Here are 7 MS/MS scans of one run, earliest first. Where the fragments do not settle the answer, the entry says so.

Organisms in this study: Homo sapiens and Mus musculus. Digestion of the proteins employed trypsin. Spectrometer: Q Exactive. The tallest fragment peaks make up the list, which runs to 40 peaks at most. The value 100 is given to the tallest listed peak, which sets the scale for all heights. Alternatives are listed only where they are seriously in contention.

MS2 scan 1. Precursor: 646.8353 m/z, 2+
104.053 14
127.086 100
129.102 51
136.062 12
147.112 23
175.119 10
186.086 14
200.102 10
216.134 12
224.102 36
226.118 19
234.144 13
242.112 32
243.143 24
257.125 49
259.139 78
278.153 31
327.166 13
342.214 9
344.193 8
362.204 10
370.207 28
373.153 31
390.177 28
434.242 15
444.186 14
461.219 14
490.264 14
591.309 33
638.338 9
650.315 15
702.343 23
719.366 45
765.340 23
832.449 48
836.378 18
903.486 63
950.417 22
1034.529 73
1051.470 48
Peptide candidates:
#1 [+43.0058]-SKMAIQTQQSK (confidence 70%)
#2 SK[+43.0058]MAIQTQQSK (confidence 15%)
Neutral mass: 1291.656 Da
Peak assignments (best match): 104.053 imm(M), 129.102 y1-H2O, 147.112 y1, 216.134 y2-H2O, 234.144 y2, 242.112 b2-NH3, 257.125 QQ internal, 259.139 b2, 344.193 y3-H2O, 362.204 y3, 373.153 b3-NH3, 390.177 b3, 444.186 b4-NH3, 461.219 b4, 490.264 y4, 591.309 y5, 702.343 y6-NH3, 719.366 y6, 832.449 y7, 903.486 y8, 1034.529 y9

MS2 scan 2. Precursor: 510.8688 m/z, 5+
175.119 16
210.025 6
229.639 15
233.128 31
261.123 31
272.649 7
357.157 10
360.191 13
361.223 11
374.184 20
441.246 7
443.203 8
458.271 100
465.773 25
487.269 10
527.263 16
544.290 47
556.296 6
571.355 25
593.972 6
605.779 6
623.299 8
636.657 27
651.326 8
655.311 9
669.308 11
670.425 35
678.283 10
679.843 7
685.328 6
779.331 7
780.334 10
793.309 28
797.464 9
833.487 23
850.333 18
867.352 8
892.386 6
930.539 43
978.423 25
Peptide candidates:
#1 KMNLGVGAYRDDN[+0.9840]GKPYVLPSVR (confidence 90%)
Molecular formula: C112H180N32O34S; Error: +0.6 ppm; Neutral mass: 2549.308 Da; Order taken from the database: K1-N3, G7-A8, Y9-K15, S21-V22
Peak assignments: 175.119 y1, 229.639 y4 2+, 233.128 PY-CO internal, 261.123 PY internal, 272.649 b5 2+, 357.157 b3-NH3, 360.191 PYV internal, 361.223 y3, 374.184 b3, 441.246 y4-NH3, 458.271 y4, 465.773 y8 2+, 487.269 b4, 527.263 b5-NH3, 544.290 b5, 571.355 y5, 593.972 y15 3+, 636.657 y17 3+, 670.425 y6, 833.487 y7, 930.539 y8

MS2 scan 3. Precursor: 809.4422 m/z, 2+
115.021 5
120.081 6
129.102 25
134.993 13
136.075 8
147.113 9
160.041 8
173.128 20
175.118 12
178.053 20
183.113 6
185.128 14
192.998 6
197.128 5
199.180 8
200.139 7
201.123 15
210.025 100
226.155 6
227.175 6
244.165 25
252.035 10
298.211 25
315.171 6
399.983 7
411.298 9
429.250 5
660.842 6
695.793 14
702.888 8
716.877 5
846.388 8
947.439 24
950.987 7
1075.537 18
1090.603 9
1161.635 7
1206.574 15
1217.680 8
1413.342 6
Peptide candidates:
#1 LAILMKTAEENLDR isolated at M+1 (confidence 99%)
Molecular formula: C69H121N19O23S; Neutral mass: 1616.870 Da (M+1 peak); Order taken from the database: L1-A2, A8-D13
Peak assignments: 175.118 y1, 185.128 b2, 298.211 b3, 411.298 b4, 429.250 AILM internal, 716.877 y12 2+, 846.388 y7, 947.439 y8, 1075.537 y9, 1206.574 y10

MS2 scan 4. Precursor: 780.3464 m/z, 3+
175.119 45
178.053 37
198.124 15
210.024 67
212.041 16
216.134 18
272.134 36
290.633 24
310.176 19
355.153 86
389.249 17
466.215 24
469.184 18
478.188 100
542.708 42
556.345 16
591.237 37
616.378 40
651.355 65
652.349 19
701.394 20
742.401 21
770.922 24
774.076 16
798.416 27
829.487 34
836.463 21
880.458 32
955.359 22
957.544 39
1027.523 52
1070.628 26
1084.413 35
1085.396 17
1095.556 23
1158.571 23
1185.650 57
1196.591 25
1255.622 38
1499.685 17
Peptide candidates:
#1 RN[+0.9840]GHNEMDEPMFTQPLMYK (confidence 95%)
Molecular formula: C100H151N27O32S3; Error: -0.3 ppm; Neutral mass: 2338.017 Da; Order taken from the database: R1-N2, G3-H4, T13-Q14, P15-M17, Y18-K19
Peak assignments: 272.134 b2, 290.633 b5 2+, 310.176 y2, 355.153 b6 2+, 466.215 b4, 469.184 b8-H2O 2+, 478.188 b8 2+, 542.708 b9 2+, 591.237 b10 2+, 651.355 y5, 880.458 y7, 955.359 b8, 1027.523 y8, 1084.413 b9, 1158.571 y9, 1255.622 y10, 1499.685 y12

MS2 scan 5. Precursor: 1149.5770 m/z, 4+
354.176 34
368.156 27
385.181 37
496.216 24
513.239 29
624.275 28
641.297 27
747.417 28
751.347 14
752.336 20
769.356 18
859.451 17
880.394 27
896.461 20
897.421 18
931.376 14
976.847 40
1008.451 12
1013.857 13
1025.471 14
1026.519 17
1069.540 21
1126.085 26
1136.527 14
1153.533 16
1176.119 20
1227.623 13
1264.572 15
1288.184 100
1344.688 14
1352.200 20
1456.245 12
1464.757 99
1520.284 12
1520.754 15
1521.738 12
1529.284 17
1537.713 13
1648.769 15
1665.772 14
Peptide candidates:
#1 QQQQQQQQQQQQQPQQPQVLSSEGGQLRHNPLDIQMLSR isolated at M+2 (confidence 90%)
Molecular formula: C189H310N66O66S; Neutral mass: 4594.279 Da (M+2 peak); Order taken from the database: P14-Q15, P17-V19, S21-D33, I34-R39
Peak assignments: 354.176 QQP internal, 368.156 b3-NH3, 385.181 b3, 496.216 b4-NH3, 513.239 b4, 624.275 b5-NH3, 641.297 b5, 747.417 y6, 751.347 b6-H2O, 752.336 b6-NH3, 769.356 b6, 880.394 b7-NH3, 897.421 b7, 976.847 y26 3+, 1008.451 b8-NH3, 1025.471 b8, 1069.540 y19 2+, 1126.085 y20 2+, 1136.527 b9-NH3, 1153.533 b9, 1264.572 b10-NH3, 1288.184 y23 2+, 1352.200 y24 2+, 1456.245 y26-NH3 2+, 1464.757 y26 2+, 1520.284 y27-NH3 2+, 1537.713 b12, 1648.769 b13-NH3, 1665.772 b13

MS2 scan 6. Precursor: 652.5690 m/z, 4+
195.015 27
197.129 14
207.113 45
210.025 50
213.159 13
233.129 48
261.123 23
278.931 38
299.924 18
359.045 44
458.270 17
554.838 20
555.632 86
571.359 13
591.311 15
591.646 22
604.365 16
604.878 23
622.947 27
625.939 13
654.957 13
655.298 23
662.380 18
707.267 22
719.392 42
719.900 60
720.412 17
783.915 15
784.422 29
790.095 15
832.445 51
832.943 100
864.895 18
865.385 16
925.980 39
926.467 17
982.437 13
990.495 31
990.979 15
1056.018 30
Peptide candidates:
#1 AYPYMEGEPEDDVYLKRLYPR isolated at M+3 (confidence 90%)
Molecular formula: C119H174N28O36S; Neutral mass: 2606.247 Da (M+3 peak); Order taken from the database: A1-E8, Y14-R21
Peak assignments: 207.113 a2, 554.838 y8 2+, 604.365 y9 2+, 719.392 y11 2+, 719.900 y11 2+ isotope, 783.915 y12 2+, 784.422 y12 2+ isotope, 832.445 y13 2+, 832.943 y13 2+ isotope

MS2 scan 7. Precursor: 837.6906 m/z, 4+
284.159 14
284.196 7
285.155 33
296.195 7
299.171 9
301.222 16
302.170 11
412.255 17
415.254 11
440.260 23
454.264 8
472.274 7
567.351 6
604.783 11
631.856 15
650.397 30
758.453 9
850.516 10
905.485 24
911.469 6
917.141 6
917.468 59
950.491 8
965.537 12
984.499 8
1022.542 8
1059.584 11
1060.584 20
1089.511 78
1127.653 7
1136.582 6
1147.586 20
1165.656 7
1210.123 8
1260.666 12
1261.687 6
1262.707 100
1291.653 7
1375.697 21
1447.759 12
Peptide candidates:
#1 NAVITVPAYFN[+0.9840]DSQRQATKDAGQISGLNVLR (confidence 60%)
#2 NAVITVPAYFNDSQRQ[+0.9840]ATKDAGQISGLNVLR (confidence 10%)
#3 NAVITVPAYFNDSQ[+0.9840]RQATKDAGQISGLNVLR (confidence 10%)
Neutral mass: 3346.733 Da
Peak assignments (best match): 284.196 AVI internal, 285.155 b3, 299.171 GQI internal, 758.453 y7, 917.468 y25 3+, 950.491 y26 3+, 1127.653 y11, 1136.582 y21 2+, 1210.123 y22 2+, 1291.653 y23 2+, 1375.697 y25 2+